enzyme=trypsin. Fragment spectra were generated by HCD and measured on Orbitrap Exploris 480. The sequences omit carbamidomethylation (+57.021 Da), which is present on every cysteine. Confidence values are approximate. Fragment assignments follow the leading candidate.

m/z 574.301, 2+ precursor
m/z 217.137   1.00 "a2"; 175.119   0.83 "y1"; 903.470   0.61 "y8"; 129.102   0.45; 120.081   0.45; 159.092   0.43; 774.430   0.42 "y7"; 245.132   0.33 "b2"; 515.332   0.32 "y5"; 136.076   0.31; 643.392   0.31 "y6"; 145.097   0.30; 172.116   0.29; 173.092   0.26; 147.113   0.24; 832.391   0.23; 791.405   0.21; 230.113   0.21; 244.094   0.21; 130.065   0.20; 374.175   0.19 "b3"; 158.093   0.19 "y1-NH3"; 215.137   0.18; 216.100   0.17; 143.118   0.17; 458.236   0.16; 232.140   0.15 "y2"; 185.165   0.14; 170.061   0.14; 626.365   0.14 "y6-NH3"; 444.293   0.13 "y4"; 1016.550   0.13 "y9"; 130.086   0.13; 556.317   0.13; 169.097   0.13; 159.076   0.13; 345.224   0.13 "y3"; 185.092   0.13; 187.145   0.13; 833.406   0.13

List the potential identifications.
MLEMQAVIGR
Confidence: high
Lower-ranked matches: none

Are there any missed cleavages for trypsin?
None present.